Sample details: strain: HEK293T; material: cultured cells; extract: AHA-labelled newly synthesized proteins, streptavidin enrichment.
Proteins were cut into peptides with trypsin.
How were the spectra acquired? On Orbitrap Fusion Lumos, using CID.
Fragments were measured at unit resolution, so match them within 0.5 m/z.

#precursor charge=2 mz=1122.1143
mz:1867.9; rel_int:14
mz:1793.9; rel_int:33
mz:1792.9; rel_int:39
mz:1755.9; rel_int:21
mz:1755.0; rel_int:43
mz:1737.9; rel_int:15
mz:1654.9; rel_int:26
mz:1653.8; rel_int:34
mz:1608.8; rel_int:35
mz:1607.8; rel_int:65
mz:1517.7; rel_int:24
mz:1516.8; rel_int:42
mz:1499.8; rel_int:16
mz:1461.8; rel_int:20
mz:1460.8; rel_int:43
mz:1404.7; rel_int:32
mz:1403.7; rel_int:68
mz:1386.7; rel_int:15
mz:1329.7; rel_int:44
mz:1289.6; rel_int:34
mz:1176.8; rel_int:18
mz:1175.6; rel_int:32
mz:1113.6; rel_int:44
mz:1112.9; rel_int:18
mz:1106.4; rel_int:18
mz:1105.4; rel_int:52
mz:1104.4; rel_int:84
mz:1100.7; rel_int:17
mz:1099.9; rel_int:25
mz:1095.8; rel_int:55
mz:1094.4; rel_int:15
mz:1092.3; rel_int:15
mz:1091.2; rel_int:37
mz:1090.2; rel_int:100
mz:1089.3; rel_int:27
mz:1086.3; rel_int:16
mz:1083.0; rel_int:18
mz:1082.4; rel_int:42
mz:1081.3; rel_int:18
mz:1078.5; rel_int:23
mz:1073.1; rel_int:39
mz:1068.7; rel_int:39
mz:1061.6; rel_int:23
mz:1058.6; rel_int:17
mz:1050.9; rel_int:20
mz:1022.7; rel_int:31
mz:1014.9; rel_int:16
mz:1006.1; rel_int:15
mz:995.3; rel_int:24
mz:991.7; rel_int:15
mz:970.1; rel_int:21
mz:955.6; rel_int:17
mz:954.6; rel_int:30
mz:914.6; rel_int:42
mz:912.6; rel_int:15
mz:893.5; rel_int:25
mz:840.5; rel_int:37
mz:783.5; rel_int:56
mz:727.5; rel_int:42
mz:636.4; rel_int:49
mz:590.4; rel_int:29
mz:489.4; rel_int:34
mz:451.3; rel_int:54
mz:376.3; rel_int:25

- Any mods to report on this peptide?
  Yes, list a TMTpro tag on the N-terminus and a TMTpro tag on K14.

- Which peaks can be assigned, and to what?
  376.3 -> b1, 451.3 -> y1, 489.4 -> b2, 590.4 -> b3, 636.4 -> y3, 727.5 -> b4, 783.5 -> y4, 840.5 -> b5, 914.6 -> y5, 954.6 -> b6, 955.6 -> b6+i, 1061.6 -> y6, 1068.7 -> b7, 1112.9 -> precursor-H2O^2, 1175.6 -> y7, 1176.8 -> y7+i, 1289.6 -> y8, 1329.7 -> b9, 1386.7 -> y9-NH3, 1403.7 -> y9, 1404.7 -> y9+i, 1460.8 -> b10, 1461.8 -> b10+i, 1499.8 -> y10-NH3, 1516.8 -> y10, 1517.7 -> y10+i, 1607.8 -> b11, 1608.8 -> b11+i, 1653.8 -> y11, 1654.9 -> y11+i, 1737.9 -> y12-NH3, 1755.0 -> y12, 1755.9 -> y12+i, 1792.9 -> b13, 1793.9 -> b13+i, 1867.9 -> y13

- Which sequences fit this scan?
  [+304.2071]-AITHLNNNFMFGQK[+304.2071] (firm, 99%)

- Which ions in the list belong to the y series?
  y1, y3, y4, y5, y6, y7, y8, y9, y10, y11, y12 and y13.

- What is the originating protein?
  Heterogeneous nuclear ribonucleoprotein L (HNRNPL, P14866), residues 435 to 448.